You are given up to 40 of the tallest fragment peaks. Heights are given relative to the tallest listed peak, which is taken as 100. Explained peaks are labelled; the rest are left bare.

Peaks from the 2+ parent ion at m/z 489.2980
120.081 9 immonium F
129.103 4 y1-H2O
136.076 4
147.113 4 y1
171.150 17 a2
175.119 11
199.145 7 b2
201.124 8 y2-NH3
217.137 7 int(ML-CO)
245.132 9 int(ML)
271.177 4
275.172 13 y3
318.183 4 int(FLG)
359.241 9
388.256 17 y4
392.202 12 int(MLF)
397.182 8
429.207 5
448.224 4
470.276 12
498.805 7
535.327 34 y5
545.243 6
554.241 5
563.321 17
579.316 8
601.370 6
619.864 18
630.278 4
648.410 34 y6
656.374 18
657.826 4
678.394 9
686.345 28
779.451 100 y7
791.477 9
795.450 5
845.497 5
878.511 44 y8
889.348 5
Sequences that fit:
1. VVMLFLGAK (99%)
Mods: none
Calculated monoisotopic mass: 976.5780 Da
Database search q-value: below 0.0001
Measured neutral mass: 976.581 Da
Order not fixed by the main ion series: G7-A8

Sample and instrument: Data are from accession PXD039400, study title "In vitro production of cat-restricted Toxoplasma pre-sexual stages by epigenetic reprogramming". Species listed for the study: Homo sapiens and Toxoplasma gondii RH. Sample conditions: strain: RH AP2XII-1 mAID / AP2XI-2 mAID; material: infected human foreskin fibroblast cells; genotype: AP2XII-1 and AP2XI-2 conditional double knockdown (auxin-inducible degron); treatment: indole-3-acetic acid (AP2 depletion); time: 48 h; medium: DMEM with 10% fetal bovine serum. Enzymatic digestion was performed using trypsin. Measurements were performed with Q Exactive HF as the instrument.